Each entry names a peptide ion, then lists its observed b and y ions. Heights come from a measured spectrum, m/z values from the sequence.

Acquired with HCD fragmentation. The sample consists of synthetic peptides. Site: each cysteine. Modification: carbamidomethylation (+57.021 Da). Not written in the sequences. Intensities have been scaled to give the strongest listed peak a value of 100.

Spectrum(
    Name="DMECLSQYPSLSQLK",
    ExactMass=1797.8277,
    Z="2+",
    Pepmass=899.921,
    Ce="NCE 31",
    mz_array=[772.456,935.520,1150.610,475.287,247.075,376.117,536.148,1263.694,1063.578,649.232,260.197,388.255,675.404,1027.386,588.372,147.113,736.264,864.323,1423.725],
    intensity_array=[100.0,45.0,39.0,24.0,20.0,20.0,15.0,13.0,12.0,10.0,8.0,7.0,7.0,7.0,6.0,3.0,3.0,3.0,3.0],
    assignment=["y7","y8","y10","y4","b2","b3","b4","y11","y9","b5","y2","y3","y6","b8","y5","y1","b6","b7","y12"]
)

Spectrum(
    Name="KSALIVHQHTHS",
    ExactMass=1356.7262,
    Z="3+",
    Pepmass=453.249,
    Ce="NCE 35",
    mz_array=[615.323,106.050,243.109,373.670,571.807,746.333,845.401,481.215,423.204,479.746,612.408,536.288,609.274,513.340,958.485,344.156,400.255],
    intensity_array=[100.0,82.1,78.6,71.4,60.7,53.6,53.6,39.3,35.7,32.1,32.1,28.6,25.0,21.4,21.4,17.9,14.3],
    assignment=["y11++","y1","y2","y6++","y10++","y6","y7","y4","y7++","y8++","b6","y9++","y5","b5","y8","y3","b4"]
)

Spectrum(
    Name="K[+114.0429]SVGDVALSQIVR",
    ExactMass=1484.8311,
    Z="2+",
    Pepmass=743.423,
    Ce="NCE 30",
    mz_array=[1057.600,1156.668,786.483,429.246,1243.700,885.552,602.362,715.446,330.177,1000.579,601.294,700.362,175.119,274.187,771.400,884.484,387.271,486.267,515.330,971.516,1212.658,1311.727,1099.574],
    intensity_array=[100.0,63.0,53.0,39.0,36.0,32.0,28.0,27.0,21.0,19.0,12.0,12.0,11.0,7.0,7.0,7.0,6.0,6.0,6.0,2.0,2.0,2.0,1.0],
    assignment=["y10","y11","y7","b3","y12","y8","y5","y6","b2","y9","b5","b6","y1","y2","b7","b8","y3","b4","y4","b9","b11","b12","b10"]
)

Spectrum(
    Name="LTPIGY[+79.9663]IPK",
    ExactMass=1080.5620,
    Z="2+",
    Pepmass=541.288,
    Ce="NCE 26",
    mz_array=[434.222,867.438,657.301,215.139,770.385,484.746,244.166],
    intensity_array=[100.0,17.0,16.0,7.0,5.0,3.0,2.0],
    assignment=["y7++","y7","y5","b2","y6","y8++","y2"]
)

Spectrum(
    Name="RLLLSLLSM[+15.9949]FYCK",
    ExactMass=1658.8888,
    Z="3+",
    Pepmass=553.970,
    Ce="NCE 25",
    mz_array=[696.477,851.343,583.393,809.561,617.275,764.311,964.427,426.175,482.717,470.207,307.143,147.113,496.361,448.800,382.659,405.284,348.742,896.593,1043.628,383.277,539.259,595.852,292.200,677.384,1077.511,1190.697],
    intensity_array=[100.0,85.0,34.0,30.0,25.0,21.0,20.0,19.0,17.0,14.0,11.0,9.0,9.0,7.0,6.0,6.0,5.0,5.0,5.0,3.0,3.0,2.0,1.0,1.0,1.0,1.0],
    assignment=["b6","y6","b5","b7","y4","y5","y7","y6++","y7++","y3","y2","y1","b4","b8++","y5++","b7++","b6++","b8","b9","b3","y8++","b10++","b5++","b11++","y8","b10"]
)

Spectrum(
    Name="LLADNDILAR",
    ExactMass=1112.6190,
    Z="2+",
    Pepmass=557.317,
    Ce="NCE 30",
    mz_array=[887.458,227.175,816.421,298.213,701.394,1000.542,472.324,359.240,500.775,246.156,175.119,587.351,413.239,642.309],
    intensity_array=[100.0,35.0,26.0,14.0,13.0,12.0,9.0,7.0,5.0,4.0,3.0,3.0,2.0,2.0],
    assignment=["y8","b2","y7","b3","y6","y9","y4","y3","y9++","y2","y1","y5","b4","b6"]
)

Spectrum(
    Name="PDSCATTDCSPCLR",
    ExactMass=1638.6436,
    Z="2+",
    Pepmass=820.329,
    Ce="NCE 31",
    mz_array=[1109.471,1008.424,792.349,213.087,1180.509,907.376,545.286,300.119,460.150,632.318,1427.571,531.187,175.119,1340.539,848.309,1542.598,288.203,632.234,448.234,1095.372],
    intensity_array=[100.0,86.0,73.0,61.0,58.0,56.0,55.0,53.0,27.0,26.0,26.0,23.0,21.0,18.0,12.0,12.0,7.0,5.0,4.0,1.0],
    assignment=["y9","y8","y6","b2","y10","y7","y4","b3","b4","y5","y12","b5","y1","y11","b8","y13","y2","b6","y3","b10"]
)

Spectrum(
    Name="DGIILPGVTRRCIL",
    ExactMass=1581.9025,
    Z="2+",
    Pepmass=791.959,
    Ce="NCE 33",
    mz_array=[734.445,286.140,399.224,536.308,1071.609,592.850,649.392,669.869,726.411,512.308,561.318,589.854,705.934,1184.693],
    intensity_array=[100.0,40.0,20.0,12.0,10.0,6.0,5.0,4.0,4.0,2.0,2.0,2.0,1.0,1.0],
    assignment=["y13++","b3","b4","y9++","y9","y10++","y11++","b12++","b13++","b5","y4","b11++","y12++","y10"]
)

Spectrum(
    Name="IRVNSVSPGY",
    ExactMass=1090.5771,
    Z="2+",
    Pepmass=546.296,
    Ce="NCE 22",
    mz_array=[336.155,756.436,669.404,423.187,910.510,182.081,427.248,455.759,378.722,239.103,483.304,570.336],
    intensity_array=[100.0,93.0,23.0,21.0,8.0,6.0,3.0,3.0,2.0,1.0,1.0,1.0],
    assignment=["y3","b7","b6","y4","b9","y1","b8++","b9++","b7++","y2","b4","b5"]
)

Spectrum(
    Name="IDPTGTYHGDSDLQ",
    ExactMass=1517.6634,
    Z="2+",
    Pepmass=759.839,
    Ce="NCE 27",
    mz_array=[645.784,229.118,572.749,1290.560,1144.491,1259.517,147.076,630.262,1372.602,1092.459,686.804,260.160,1193.507,771.327,934.390,1405.587,427.219,1057.458,585.288,703.297,885.410,1035.438,326.171,484.240,634.268,748.351],
    intensity_array=[100.0,54.9,47.9,36.6,33.8,33.8,26.8,23.9,21.1,16.9,14.1,9.9,9.9,8.5,7.0,7.0,4.2,4.2,2.8,2.8,2.8,2.8,1.4,1.4,1.4,1.4],
    assignment=["y12++","b2","b11++","y12","b11","b12","y1","b12++","b13","y10","b13++","y2","y11","y7","y8","y13","b4","b10","b6","y13++","b8","y9","b3","b5","y6","b7"]
)

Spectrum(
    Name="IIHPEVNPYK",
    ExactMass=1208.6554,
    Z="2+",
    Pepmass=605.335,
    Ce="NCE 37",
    mz_array=[846.436,364.234,407.229,803.441,147.113,310.176,521.272,620.340,492.251,689.398,423.721,749.383,590.330,983.495,402.224,227.175],
    intensity_array=[100.0,82.5,71.4,44.4,28.6,19.0,19.0,19.0,15.9,14.3,12.7,11.1,9.5,9.5,4.8,1.6],
    assignment=["y7","b3","y3","b7","y1","y2","y4","y5","y8++","b6","y7++","y6","b5","y8","b7++","b2"]
)

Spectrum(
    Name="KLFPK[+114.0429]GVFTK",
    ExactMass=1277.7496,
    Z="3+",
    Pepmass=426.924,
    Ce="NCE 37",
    mz_array=[551.319,248.160,395.229,147.113,389.255,445.758,242.186,494.297,486.307,793.457,890.509,728.445],
    intensity_array=[100.0,93.0,79.0,65.0,63.2,26.3,14.0,14.0,12.3,12.3,7.0,3.5],
    assignment=["y5","y2","y3","y1","b3","y7++","b2","y4","b4","y6","y7","b5"]
)

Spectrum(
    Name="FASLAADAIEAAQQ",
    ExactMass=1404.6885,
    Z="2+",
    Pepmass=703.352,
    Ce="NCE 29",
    mz_array=[147.076,275.135,747.367,346.172,219.113,306.145,989.494,546.252,676.330,860.451,417.209,490.266,659.336,561.303,1060.531,730.373,419.229,1131.568,916.437],
    intensity_array=[100.0,40.0,21.0,18.0,17.0,16.0,15.0,14.0,13.0,13.0,12.0,10.0,9.0,8.0,8.0,5.0,4.0,3.0,2.0],
    assignment=["y1","y2","b8","y3","b2","b3","b10","y5","b7","b9","y4","b5","y6","b6","b11","y7","b4","b12","y9"]
)